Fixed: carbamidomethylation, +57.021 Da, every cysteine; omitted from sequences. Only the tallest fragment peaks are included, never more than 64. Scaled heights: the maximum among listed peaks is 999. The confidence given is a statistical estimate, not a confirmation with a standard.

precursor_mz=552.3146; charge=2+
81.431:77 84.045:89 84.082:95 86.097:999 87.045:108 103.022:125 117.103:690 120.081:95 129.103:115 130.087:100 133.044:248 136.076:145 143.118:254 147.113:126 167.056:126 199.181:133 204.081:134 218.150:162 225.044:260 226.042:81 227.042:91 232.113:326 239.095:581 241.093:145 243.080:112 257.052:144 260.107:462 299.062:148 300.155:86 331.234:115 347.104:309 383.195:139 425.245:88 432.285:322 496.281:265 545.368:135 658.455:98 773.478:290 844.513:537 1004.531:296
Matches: {"VCADIITLAK": "almost certain"}
PTMs: only the fixed ones
Elemental formula: C48H86N12O15S
Share of listed intensity explained: 54%
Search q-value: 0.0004
Protein match: Small ribosomal subunit protein uS10 (rps20, Q54Y41)
Species: Dictyostelium discoideum
Neutral mass: 1102.615 Da
Residues the ladder does not order: none
Fragment matches: {"147.113": "y1", "218.150": "y2", "331.234": "y3", "432.285": "y4", "545.368": "y5", "658.455": "y6", "773.478": "y7", "844.513": "y8", "1004.531": "y9", "260.107": "b2", "129.103": "y1-H2O", "130.087": "y1-NH3", "232.113": "a2", "300.155": "ADI internal", "347.104": "CAD internal", "84.082": "imm(K-NH3)", "86.097": "imm(L/I)", "133.044": "imm(C(cam))"}

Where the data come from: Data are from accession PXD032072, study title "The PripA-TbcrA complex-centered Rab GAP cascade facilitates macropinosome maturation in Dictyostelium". Sample organism: Dictyostelium discoideum. The proteins had been digested by trypsin. Precursors were fragmented using HCD; instrument: Q Exactive.